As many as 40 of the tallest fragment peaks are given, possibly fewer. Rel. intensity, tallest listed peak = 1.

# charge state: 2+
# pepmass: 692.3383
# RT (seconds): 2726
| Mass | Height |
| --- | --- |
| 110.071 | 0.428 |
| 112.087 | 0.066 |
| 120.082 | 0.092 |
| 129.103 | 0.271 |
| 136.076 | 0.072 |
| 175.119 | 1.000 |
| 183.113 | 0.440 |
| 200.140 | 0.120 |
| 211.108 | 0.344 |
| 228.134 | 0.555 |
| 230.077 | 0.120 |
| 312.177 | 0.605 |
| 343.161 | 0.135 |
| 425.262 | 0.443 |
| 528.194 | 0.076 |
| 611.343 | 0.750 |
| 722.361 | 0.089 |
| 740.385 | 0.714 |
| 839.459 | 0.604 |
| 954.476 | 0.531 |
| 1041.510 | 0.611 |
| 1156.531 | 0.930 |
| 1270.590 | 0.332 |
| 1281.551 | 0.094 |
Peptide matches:
#1 LNDSDVEWLHR [0.99]
Monoisotopic mass: 1382.6579 Da; Precursor error: +3.0 ppm; Intensity explained: 89%; Bonds covered: 10 of 10; Precursor neutral mass: 1382.662 Da
Interpreted peaks: 110.07: Imm-H, 112.09: Imm-R-NH3, 175.12: y1, 200.14: a2, 211.11: b2-NH3, 228.13: b2, 230.08: int. ND, 312.18: y2, 343.16: b3, 425.26: y3, 528.19: b5-NH3, 611.34: y4, 740.39: y5, 839.46: y6, 954.48: y7, 1041.51: y8, 1156.53: y9, 1270.59: y10

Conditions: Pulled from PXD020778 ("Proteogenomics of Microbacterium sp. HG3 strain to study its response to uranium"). Organism of origin: Microbacterium sp. Experimental condition: strain: HG3. Proteolytic enzyme: trypsin. These spectra were measured on Q Exactive HF.